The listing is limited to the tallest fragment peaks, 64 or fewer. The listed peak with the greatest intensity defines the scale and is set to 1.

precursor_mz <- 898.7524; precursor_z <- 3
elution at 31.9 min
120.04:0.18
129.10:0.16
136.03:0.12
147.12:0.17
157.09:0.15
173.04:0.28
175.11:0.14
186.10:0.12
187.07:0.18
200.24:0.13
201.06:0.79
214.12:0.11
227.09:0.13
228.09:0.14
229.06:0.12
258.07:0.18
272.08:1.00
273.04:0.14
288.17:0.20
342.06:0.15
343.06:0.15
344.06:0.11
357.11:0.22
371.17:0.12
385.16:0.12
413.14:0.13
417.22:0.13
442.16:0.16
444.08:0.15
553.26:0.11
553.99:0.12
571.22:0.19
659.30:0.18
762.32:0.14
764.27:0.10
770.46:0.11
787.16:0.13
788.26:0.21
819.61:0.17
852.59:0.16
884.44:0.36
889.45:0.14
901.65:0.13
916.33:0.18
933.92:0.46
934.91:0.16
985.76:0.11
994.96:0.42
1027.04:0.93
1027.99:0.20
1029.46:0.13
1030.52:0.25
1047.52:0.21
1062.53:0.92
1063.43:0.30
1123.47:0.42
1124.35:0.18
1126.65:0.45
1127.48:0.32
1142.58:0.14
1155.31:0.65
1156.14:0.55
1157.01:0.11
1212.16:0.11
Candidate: AEALGEAGEVEDSM[+15.9949]ELMKEIEELR
Confidence: fairly high
Other possibilities: AEALGEAGEVEDSMELM[+15.9949]KEIEELR [very low]
The site of the modification is ambiguous.
Calculated mass: 2693.2412 Da | Precursor mass error: -2.2 ppm | Organism: Drosophila melanogaster | Measured neutral mass: 2693.235 Da | Order taken from the database: A1-E2, G8-E9, E11-D12, S13-L16, I20-E21
Peak annotations (top candidate):
b3	272.08
y17^2	1027.04
y18^2	1062.53
b2	201.06
y20^2	1155.31
y15^2	933.92
y19^2	1126.65
y14^2	884.44
a2	173.04
y8-NH3	1030.52
y8	1047.52
y6	788.26
y2	288.17
b6	571.22
y7	916.33
y5	659.30
b5	442.16
y1-H2O	157.09
y9-H2O	1142.58
y12^2	762.32
y1	175.11
y8-H2O	1029.46
y3	417.22
b4	385.16
b6-H2O	553.26
y21^2	1212.16

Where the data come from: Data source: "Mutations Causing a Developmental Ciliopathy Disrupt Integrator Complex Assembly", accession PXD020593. Organisms in this study: Drosophila melanogaster and Homo sapiens. The sample: strain: S2. enzyme=trypsin. The instrument was Orbitrap Fusion. Fragments were measured at unit resolution, so match them within 0.5 m/z.